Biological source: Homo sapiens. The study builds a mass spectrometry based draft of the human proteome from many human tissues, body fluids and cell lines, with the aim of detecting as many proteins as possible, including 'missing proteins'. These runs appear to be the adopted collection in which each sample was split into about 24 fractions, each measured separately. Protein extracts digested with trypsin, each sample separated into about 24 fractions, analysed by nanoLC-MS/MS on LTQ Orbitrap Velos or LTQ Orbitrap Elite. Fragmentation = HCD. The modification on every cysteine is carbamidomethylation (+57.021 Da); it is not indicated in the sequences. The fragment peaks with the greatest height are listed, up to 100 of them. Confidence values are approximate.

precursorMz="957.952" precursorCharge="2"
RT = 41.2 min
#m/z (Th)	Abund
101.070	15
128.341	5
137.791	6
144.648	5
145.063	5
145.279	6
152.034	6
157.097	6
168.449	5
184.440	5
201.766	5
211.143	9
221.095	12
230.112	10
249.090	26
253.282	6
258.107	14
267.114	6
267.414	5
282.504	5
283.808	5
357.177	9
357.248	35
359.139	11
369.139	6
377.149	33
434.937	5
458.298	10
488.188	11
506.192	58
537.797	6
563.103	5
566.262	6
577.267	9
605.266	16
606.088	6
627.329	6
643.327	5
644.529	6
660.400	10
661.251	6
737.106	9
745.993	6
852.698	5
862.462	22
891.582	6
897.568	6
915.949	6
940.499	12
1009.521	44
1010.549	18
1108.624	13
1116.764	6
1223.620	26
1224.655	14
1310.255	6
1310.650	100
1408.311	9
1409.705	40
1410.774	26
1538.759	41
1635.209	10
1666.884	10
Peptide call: M(ox)TQEVSDVFSDTTTPIK
Conf.: very strong
Mods: oxidation on M1 | Molecular formula: C81H131N19O32S | Monoisotopic mass: 1913.8928 Da | Intensity explained: 65% | Backbone bonds with an ion: 10 of 16 | Protein: Vinculin (VCL, P18206) | Residues: 591-607 | Taxon: Homo sapiens | Precursor neutral mass: 1913.889 Da | Residues whose order the peaks leave open: M1-T2, D7-V8, S10-D11, P15-K17
Fragment assignments: 357.248 [y3 +PIK] | 458.298 [y4 +T] | 660.400 [y6 +TT] | 862.462 [y8 +SD] | 1009.521 [y9 +F] | 1223.620 [y11 +DV] | 1310.650 [y12 +S] | 1409.705 [y13 +V] | 1538.759 [y14 +E] | 249.090 [b2 +M(ox)T] | 377.149 [b3 +Q] | 506.192 [b4 +E] | 605.266 [b5 +V] | 359.139 [b3-H2O] | 488.188 [b4-H2O] | 221.095 [a2] | 577.267 [a5] | 211.143 [int. PI] | 230.112 [int. TQ] | 258.107 [int. QE] | 357.177 [int. QEV] | 101.070 [Q immonium]